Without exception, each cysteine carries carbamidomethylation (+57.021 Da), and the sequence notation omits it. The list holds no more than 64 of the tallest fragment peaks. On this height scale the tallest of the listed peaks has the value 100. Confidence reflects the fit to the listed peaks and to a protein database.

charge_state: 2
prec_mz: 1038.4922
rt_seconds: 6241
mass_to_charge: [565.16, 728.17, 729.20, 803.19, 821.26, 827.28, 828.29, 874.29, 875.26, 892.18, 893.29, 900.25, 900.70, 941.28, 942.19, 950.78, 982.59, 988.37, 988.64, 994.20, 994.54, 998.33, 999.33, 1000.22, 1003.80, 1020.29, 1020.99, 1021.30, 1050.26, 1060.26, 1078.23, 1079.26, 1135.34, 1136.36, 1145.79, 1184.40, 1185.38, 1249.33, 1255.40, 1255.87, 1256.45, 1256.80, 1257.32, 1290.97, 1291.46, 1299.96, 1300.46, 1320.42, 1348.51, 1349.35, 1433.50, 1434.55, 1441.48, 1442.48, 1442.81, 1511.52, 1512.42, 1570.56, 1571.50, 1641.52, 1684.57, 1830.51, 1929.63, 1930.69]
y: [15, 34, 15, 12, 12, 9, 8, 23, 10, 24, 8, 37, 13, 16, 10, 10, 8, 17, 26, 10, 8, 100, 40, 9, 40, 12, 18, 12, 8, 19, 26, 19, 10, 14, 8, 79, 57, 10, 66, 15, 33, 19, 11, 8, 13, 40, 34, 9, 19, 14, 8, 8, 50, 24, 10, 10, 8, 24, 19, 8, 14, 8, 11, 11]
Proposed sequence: YLTGAEWAWGNVYGDFVK
Assignment confidence: very strong
Molecular formula: C100H134N22O27; Calculated mass: 2074.9789 Da; Intensity explained: 67%; Bonds covered: 13 of 17; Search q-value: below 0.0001; Neutral mass: 2074.970 Da; Order not shown by the fragments: Y1-L2, T3-G4, G14-F16
Annotation: y5 at 565.16 | y6 at 728.17 | y6 iso1 at 729.20 | b7-H2O at 803.19 | b7 at 821.26 | y7 at 827.28 | b8-H2O at 874.29 | b8-H2O iso1 at 875.26 | b8 at 892.18 | b8 iso1 at 893.29 | y16++ at 900.25 | y8 at 941.28 | y8 iso1 at 942.19 | y9 at 998.33 | y9 iso1 at 999.33 | a9 at 1050.26 | b9-H2O at 1060.26 | b9 at 1078.23 | b9 iso1 at 1079.26 | b10 at 1135.34 | y10 at 1184.40 | y10 iso1 at 1185.38 | b11 at 1249.33 | y11 at 1255.40 | a12 at 1320.42 | b12 at 1348.51 | b12 iso1 at 1349.35 | y12 at 1441.48 | y12 iso1 at 1442.48 | b13 at 1511.52 | b13 iso1 at 1512.42 | y13 at 1570.56 | y13 iso1 at 1571.50 | y14 at 1641.52 | b16 at 1830.51 | b17 at 1929.63 | b17 iso1 at 1930.69

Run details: Material from Rhizobium cf. leguminosarum was analysed. Recorded for this sample: material: whole cell lysate; treatment: sulfoquinovose. The peptides result from digestion with trypsin. How were the spectra acquired? On LTQ Orbitrap Elite, using CID. The fragment scans are low resolution (about ±0.5 m/z).